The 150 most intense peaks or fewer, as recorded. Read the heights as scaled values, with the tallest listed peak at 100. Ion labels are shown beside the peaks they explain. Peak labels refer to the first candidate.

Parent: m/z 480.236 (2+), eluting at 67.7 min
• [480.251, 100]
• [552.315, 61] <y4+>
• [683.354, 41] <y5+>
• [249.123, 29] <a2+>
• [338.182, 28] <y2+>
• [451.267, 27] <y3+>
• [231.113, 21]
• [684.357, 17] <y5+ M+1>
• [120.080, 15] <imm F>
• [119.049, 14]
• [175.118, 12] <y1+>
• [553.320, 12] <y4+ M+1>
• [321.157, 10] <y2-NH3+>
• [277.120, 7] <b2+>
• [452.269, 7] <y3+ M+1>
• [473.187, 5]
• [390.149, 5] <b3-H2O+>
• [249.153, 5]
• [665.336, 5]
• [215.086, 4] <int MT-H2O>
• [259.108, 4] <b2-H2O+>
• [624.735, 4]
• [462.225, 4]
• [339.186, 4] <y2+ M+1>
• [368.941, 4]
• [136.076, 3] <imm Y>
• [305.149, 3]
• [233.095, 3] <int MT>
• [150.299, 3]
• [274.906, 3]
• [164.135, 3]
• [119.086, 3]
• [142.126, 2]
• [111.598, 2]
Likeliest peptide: EFMTIYR
ID confidence: firm, 99%
Formula: C44H66N10O12S
Calculated mass: 958.4582 Da
Precursor neutral mass: 958.457 Da
Order not fixed by the main ion series: E1-F2

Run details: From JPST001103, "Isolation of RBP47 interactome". The sample material stems from Arabidopsis thaliana. The sample: material: leaf; extract: anti-GFP immunoprecipitate, on-bead tryptic digest. Enzyme used for proteolysis: trypsin. The mass spectrometer used for acquisition was LTQ Orbitrap.